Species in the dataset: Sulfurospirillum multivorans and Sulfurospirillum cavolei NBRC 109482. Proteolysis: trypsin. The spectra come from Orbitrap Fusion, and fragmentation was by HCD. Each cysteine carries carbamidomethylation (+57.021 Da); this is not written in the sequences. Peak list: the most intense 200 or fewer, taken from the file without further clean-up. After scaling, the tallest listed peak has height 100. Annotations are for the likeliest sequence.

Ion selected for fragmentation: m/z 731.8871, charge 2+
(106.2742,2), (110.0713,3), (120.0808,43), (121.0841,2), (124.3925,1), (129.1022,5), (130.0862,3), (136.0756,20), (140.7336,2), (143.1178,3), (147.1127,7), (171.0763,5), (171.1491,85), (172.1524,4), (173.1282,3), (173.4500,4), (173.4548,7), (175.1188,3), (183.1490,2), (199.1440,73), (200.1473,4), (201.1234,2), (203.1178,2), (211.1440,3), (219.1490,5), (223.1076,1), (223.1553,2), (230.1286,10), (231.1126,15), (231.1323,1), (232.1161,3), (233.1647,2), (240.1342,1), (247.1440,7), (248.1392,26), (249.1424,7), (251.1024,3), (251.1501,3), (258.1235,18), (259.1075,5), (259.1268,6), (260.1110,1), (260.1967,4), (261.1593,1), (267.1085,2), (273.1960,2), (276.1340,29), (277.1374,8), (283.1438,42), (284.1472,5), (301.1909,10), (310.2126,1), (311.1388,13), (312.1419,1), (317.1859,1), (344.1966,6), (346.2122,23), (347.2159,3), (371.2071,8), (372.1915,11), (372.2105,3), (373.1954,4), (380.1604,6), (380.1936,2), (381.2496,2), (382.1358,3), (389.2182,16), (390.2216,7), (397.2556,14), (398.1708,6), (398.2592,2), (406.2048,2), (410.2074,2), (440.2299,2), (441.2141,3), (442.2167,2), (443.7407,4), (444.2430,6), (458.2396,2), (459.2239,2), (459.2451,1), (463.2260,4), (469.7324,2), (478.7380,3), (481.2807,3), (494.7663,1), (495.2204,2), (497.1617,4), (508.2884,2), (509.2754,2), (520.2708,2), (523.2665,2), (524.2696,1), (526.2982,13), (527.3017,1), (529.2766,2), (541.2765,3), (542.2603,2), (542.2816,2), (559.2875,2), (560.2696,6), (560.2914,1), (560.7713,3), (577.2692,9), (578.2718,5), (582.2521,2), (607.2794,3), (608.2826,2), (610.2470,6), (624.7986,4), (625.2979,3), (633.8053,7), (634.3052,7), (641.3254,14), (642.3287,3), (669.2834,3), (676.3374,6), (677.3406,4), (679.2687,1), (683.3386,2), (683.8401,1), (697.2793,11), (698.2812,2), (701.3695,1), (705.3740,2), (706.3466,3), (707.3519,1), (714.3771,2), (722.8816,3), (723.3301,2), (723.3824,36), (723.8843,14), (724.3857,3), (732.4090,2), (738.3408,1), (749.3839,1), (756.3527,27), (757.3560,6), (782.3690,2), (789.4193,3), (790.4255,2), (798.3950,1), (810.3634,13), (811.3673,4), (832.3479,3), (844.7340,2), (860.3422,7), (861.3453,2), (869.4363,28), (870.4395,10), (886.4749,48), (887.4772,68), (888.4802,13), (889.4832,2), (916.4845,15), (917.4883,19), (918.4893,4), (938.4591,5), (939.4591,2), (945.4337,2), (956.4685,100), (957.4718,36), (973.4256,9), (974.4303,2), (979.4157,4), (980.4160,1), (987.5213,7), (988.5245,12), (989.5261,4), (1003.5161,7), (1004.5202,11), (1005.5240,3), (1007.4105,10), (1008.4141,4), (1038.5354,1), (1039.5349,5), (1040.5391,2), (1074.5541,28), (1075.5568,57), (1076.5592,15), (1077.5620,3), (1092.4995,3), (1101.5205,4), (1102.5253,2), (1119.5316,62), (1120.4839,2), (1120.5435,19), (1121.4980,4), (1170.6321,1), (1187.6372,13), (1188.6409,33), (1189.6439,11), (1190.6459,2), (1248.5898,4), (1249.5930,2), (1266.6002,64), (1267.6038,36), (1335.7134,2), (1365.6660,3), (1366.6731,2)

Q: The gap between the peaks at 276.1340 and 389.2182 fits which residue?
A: With a residue mass of 113.0841, leucine or isoleucine (L/I) matches the gap of 113.0842.

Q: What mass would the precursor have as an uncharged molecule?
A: Result 1461.760 Da; calc: (m/z − 1.00728) × 2.

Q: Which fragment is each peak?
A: y1+ +R (175.1188); y4+ +SGS (406.2048); y5+ +G (463.2260); y6+ +N (577.2692); y7+ +V (676.3374); y8+ +L (789.4193); y9+ +P (886.4749); y9++ (443.7407); y10+ +T (987.5213); y11+ +S (1074.5541); y12+ +I (1187.6372); b2+ +QF (276.1340); b3+ +I (389.2182); b2-H2O+ (258.1235); b2-NH3+ (259.1075); b3-H2O+ (371.2071); b3-NH3+ (372.1915); b4-H2O+ (458.2396); b4-NH3+ (459.2239); b5-H2O+ (559.2875); b5-NH3+ (560.2696); a2+ (248.1392); prec-H2O++ (722.8816); internal-PLV (310.2126); internal-PLVNG (481.2807); imm F (120.0808); imm F isotope (121.0841); a2+ isotope (249.1424); b2-H2O+ isotope (259.1268); b2-NH3+ isotope (260.1110); b2+ isotope (277.1374); b3-H2O+ isotope (372.2105); b3-NH3+ isotope (373.1954); b3+ isotope (390.2216); y6+ isotope (578.2718); y7+ isotope (677.3406); y8+ isotope (790.4255)

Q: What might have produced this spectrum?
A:
* QFISTPLVNGSGSR [confident]

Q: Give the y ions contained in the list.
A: y1, y4, y5, y6, y7, y8, y9, y10, y11 and y12.

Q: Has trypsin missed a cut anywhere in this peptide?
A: Zero.

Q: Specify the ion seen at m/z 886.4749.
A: Peak at m/z 886.4749, assigned y9+: the last 9 residues (PLVNGSGSR), charge 1+.